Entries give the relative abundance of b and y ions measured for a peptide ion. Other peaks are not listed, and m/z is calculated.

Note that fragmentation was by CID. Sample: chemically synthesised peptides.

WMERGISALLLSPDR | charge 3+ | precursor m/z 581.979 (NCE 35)
175.119 16 <y1+>; 194.103 1 <y3++>; 290.146 8 <y2+>; 294.161 16 <y5++>; 302.139 1 <b4++>
318.127 7 <b2+>; 350.703 32 <y6++>; 387.192 321 <b6++>; 387.199 321 <y3+>; 407.245 15 <y7++>
430.708 12 <b7++>; 447.170 14 <b3+>; 466.226 61 <b8++>; 474.231 854 <y4+>; 486.280 26 <y9++>
522.768 305 <b9++>; 542.822 17 <y10++>; 587.315 493 <y5+>; 603.271 18 <b4+>; 635.852 999 <b11++>
649.383 8 <y12++>; 660.292 5 <b5+>; 679.368 489 <b12++>; 700.399 207 <y6+>; 713.904 26 <y13++>
773.376 23 <b6+>; 779.424 11 <y14++>; 785.408 22 <b14++>; 813.483 27 <y7+>; 860.408 12 <b7+>
884.520 4 <y8+>; 931.445 55 <b8+>; 971.552 42 <y9+>; 1044.530 152 <b9+>; 1084.636 7 <y10+>
1141.658 1 <y11+>; 1157.614 69 <b10+>; 1426.801 1 <y13+>

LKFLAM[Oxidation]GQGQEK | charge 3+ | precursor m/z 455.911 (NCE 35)
147.113 31 <y1+>; 195.131 3 <b3++>; 231.121 12 <y4++>; 242.186 332 <b2+>; 251.673 1 <b4++>
276.155 70 <y2+>; 287.192 24 <b5++>; 295.151 39 <y5++>; 323.661 102 <y6++>; 360.709 442 <b6++>
389.220 156 <b7++>; 389.255 156 <b3+>; 397.179 821 <y7++>; 404.214 76 <y3+>; 432.698 999 <y8++>
453.249 1 <b8++>; 461.235 286 <y4+>; 481.760 18 <b9++>; 489.240 125 <y9++>; 502.339 339 <b4+>
545.789 56 <b10++>; 562.774 981 <y10++>; 573.376 324 <b5+>; 589.294 135 <y5+>; 610.311 91 <b11++>
626.821 660 <y11++>; 646.315 721 <y6+>; 720.411 92 <b6+>; 777.433 71 <b7+>; 793.351 49 <y7+>
864.388 58 <y8+>; 905.491 7 <b8+>; 962.513 5 <b9+>; 977.472 2 <y9+>; 1090.571 1 <b10+>
1124.541 1 <y10+>

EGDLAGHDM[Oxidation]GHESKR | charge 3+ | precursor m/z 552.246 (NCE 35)
175.119 91 <y1+>; 187.071 5 <b2+>; 195.627 17 <y3++>; 260.148 2 <y4++>; 302.098 66 <b3+>
303.214 19 <y2+>; 340.654 3 <b7++>; 357.188 1 <y6++>; 471.685 6 <b9++>; 486.219 67 <b5+>
488.219 144 <y8++>; 500.195 3 <b10++>; 543.241 2 <b6+>; 568.725 44 <b11++>; 585.259 26 <y10++>
620.778 999 <y11++>; 633.246 33 <b12++>; 656.347 31 <y5+>; 676.762 9 <b13++>; 677.320 216 <y12++>
680.300 18 <b7+>; 713.369 45 <y6+>; 734.833 109 <y13++>; 740.810 110 <b14++>; 763.344 70 <y14++>
795.327 86 <b8+>; 860.404 65 <y7+>; 942.362 3 <b9+>; 975.431 33 <y8+>; 999.384 3 <b10+>
1136.443 1 <b11+>; 1169.512 1 <y10+>; 1240.549 1 <y11+>; 1265.485 1 <b12+>; 1352.517 1 <b13+>

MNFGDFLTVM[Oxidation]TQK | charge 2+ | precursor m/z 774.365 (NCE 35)
246.091 85 <b2+>; 275.171 22 <y2+>; 362.189 13 <y6++>; 376.219 181 <y3+>; 393.159 109 <b3+>
418.731 10 <y7++>; 450.181 28 <b4+>; 492.265 10 <y8++>; 523.254 487 <y4+>; 565.208 181 <b5+>
578.289 31 <y10++>; 622.323 374 <y5+>; 651.824 387 <y11++>; 708.845 89 <y12++>; 712.276 140 <b6+>
723.371 999 <y6+>; 825.360 202 <b7+>; 836.455 538 <y7+>; 926.408 94 <b8+>; 983.523 385 <y8+>
1025.476 117 <b9+>; 1098.550 139 <y9+>; 1155.571 460 <y10+>; 1172.511 86 <b10+>; 1273.559 32 <b11+>
1302.640 270 <y11+>; 1401.618 75 <b12+>; 1416.683 13 <y12+>

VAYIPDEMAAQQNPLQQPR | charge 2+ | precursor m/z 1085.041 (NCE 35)
334.176 68 <b3+>; 400.230 315 <y3+>; 447.260 84 <b4+>; 528.289 105 <y4+>; 544.313 45 <b5+>
590.315 7 <y10++>; 641.373 33 <y5+>; 659.340 26 <b6+>; 691.354 16 <y12++>; 738.426 999 <y6+>
788.383 64 <b7+>; 813.389 24 <y14++>; 852.469 698 <y7+>; 861.915 892 <y15++>; 918.457 334 <y16++>
919.423 188 <b8+>; 980.527 535 <y8+>; 990.460 226 <b9+>; 999.989 177 <y17++>; 1035.507 49 <y18++>
1061.497 257 <b10+>; 1108.586 403 <y9+>; 1179.623 337 <y10+>; 1189.556 312 <b11+>; 1250.660 212 <y11+>
1317.614 361 <b12+>; 1381.700 172 <y12+>; 1431.657 502 <b13+>; 1510.743 72 <y13+>; 1528.710 28 <b14+>
1625.770 34 <y14+>; 1641.794 135 <b15+>; 1722.823 567 <y15+>; 1769.853 229 <b16+>; 1897.911 284 <b17+>

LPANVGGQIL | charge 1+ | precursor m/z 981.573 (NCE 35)
282.181 6 <b3+>; 373.245 4 <y3+>; 396.224 81 <b4+>; 430.266 3 <y4+>; 487.287 13 <y5+>
495.293 310 <b5+>; 552.314 160 <b6+>; 586.356 85 <y6+>; 609.336 66 <b7+>; 700.399 99 <y7+>
737.394 733 <b8+>; 771.436 39 <y8+>; 850.478 999 <b9+>; 868.489 268 <y9+>

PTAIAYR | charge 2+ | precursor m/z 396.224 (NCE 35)
175.119 25 <y1+>; 199.108 248 <b2+>; 261.655 3 <y4++>; 270.145 96 <b3+>; 297.174 2 <y5++>
338.182 77 <y2+>; 347.698 8 <y6++>; 383.229 83 <b4+>; 409.219 296 <y3+>; 454.266 28 <b5+>
522.303 304 <y4+>; 593.341 999 <y5+>; 617.329 15 <b6+>; 694.388 358 <y6+>

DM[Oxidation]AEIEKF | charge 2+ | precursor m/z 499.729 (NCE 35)
166.086 193 <y1+>; 263.070 373 <b2+>; 268.658 3 <y4++>; 294.181 407 <y2+>; 333.179 2 <y5++>
334.107 140 <b3+>; 368.697 4 <y6++>; 417.189 99 <b7++>; 423.224 300 <y3+>; 442.215 88 <y7++>
463.149 283 <b4+>; 536.308 347 <y4+>; 576.233 251 <b5+>; 665.350 344 <y5+>; 705.276 650 <b6+>
736.388 999 <y6+>; 833.371 436 <b7+>